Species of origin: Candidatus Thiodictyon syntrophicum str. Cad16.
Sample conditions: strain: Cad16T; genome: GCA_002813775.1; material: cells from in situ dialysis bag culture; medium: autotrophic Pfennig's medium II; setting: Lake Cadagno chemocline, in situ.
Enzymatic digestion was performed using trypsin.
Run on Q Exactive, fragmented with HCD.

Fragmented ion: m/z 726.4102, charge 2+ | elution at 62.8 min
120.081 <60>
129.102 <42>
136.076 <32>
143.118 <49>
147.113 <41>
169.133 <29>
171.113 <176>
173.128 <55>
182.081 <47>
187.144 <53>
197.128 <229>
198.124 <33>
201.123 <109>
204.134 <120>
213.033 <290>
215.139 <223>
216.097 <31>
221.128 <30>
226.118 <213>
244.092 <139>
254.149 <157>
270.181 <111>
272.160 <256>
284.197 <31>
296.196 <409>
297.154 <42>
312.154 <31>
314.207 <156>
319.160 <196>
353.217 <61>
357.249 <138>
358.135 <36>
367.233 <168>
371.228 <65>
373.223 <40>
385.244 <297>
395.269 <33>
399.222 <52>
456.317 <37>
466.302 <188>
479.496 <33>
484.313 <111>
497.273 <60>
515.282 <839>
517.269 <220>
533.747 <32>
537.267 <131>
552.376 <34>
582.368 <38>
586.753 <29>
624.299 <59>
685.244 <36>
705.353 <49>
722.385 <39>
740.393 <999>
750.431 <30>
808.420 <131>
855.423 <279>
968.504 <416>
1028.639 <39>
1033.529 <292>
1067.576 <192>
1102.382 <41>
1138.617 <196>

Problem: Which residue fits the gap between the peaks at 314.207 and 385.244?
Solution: The gap is 71.037, which matches alanine (A), residue mass 71.037.

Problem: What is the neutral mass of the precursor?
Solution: 1450.806 Da = 2 × (m/z − 1.00728).

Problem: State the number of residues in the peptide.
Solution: Residues: 14.

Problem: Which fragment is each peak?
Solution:
y1-H2O 129.102
int. VA-CO 143.118
y1 147.113
int. VA 171.113
int. TV-CO 173.128
a2 187.144
b2-H2O 197.128
int. PQ-CO 198.124
int. TV 201.123
y2 204.134
b2 215.139
int. PQ 226.118
int. TVA-H2O 254.149
int. VAV 270.181
int. TVA 272.160
int. AVL 284.197
b3-H2O 296.196
int. PVD 312.154
b3 314.207
y3 319.160
a4 357.249
b4-H2O 367.233
int. TVAV 371.228
b4 385.244
int. AVLD 399.222
a5 456.317
b5-H2O 466.302
b5 484.313
y5-H2O 497.273
y5 515.282
int. PQPVD 537.267
y7-H2O 722.385
y7 740.393
y8 855.423
y9 968.504
y10 1067.576
y11 1138.617

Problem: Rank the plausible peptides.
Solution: LTVAVLDPQPVDGK [99%]

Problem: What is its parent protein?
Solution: Peptidase M16 (THSYN_19610, A0A2K8UBG6), residues 438 to 451.

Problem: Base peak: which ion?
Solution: Peak m/z 740.393 -> y7: the last 7 residues (PQPVDGK), charge 1+.

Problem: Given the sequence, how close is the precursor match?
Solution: Calculated m/z: 726.4088; error: +1.9 ppm.